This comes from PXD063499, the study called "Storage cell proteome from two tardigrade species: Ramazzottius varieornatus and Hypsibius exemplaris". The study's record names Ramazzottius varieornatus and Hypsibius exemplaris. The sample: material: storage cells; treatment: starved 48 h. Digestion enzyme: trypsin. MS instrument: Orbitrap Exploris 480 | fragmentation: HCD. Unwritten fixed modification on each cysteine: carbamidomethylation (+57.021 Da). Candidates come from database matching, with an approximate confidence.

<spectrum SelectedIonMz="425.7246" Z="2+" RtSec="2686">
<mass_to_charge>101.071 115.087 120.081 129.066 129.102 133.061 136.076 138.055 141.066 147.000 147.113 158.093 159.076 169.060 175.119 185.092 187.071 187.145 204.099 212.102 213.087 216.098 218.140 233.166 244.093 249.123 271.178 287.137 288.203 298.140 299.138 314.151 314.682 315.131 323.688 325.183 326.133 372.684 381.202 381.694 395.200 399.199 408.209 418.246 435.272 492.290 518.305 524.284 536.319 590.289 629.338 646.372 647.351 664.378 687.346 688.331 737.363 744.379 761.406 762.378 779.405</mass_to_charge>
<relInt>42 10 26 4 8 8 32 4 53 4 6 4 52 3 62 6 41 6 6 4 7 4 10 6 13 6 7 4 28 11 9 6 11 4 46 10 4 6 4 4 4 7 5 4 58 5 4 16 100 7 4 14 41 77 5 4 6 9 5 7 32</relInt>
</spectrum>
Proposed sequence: ADQTFLR - 0.99
Modified residues: none | Share of listed intensity explained: 69% | Bond coverage: 6 of 6 | From protein: Dolichyl-diphosphooligosaccharide--protein glycosyltransferase subunit 2 (RvY_13923-1, A0A1D1VWY4) | Protein positions: 108-114 | Protein's organism: Ramazzottius varieornatus
Fragment annotation:
mz,ion
175.119,y1
288.203,y2
435.272,y3
536.319,y4
664.378,y5
779.405,y6
187.071,b2
315.131,b3
158.093,y1-NH3
271.178,y2-NH3
418.246,y3-NH3
518.305,y4-H2O
646.372,y5-H2O
647.351,y5-NH3
323.688,y5-H2O++
762.378,y6-NH3
381.202,y6-H2O++
381.694,y6-NH3++
169.060,b2-H2O
159.076,a2
287.137,a3
216.098,internal DQ-CO
244.093,internal DQ
249.123,internal TF
101.071,immonium Q
120.081,immonium F